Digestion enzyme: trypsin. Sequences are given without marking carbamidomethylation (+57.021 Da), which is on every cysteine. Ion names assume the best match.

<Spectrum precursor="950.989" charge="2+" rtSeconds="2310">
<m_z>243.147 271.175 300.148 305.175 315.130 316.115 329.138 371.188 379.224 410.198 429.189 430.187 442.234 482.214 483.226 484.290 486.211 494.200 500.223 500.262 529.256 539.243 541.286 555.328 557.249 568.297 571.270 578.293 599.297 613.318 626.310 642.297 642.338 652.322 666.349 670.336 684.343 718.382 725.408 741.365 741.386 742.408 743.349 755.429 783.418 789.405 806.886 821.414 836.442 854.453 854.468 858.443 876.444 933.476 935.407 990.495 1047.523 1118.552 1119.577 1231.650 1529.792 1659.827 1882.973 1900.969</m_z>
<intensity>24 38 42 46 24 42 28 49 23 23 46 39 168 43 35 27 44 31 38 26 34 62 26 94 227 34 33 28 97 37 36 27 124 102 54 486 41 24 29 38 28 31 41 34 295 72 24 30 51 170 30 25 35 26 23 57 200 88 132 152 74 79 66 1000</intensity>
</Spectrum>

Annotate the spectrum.
305.175 y3 | 316.115 internal EEG | 371.188 b4 | 442.234 y4 | 482.214 b5-H2O | 500.223 b5 | 529.256 a6 | 539.243 b6-H2O | 555.328 y5 | 557.249 b6 | 642.338 a7 | 652.322 b7-H2O | 670.336 b7 | 718.382 y6 | 755.429 a8 | 783.418 b8 | 789.405 y7 | 821.414 y17-H2O++ | 836.442 b9-H2O | 854.468 b9 | 858.443 y8-H2O | 876.444 y8 | 933.476 y9 | 990.495 y10 | 1047.523 y11 | 1118.552 y12 | 1231.650 y13 | 1659.827 y17 | 1900.969 parent

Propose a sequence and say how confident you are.
AAVEEGIIAGGGSAYIHASK (very high, 99%)

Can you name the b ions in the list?
b4, b5, b6, b7, b8 and b9.

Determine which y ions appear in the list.
y3, y4, y5, y6, y7, y8, y9, y10, y11, y12, y13 and y17.

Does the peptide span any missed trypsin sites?
No missed cleavages.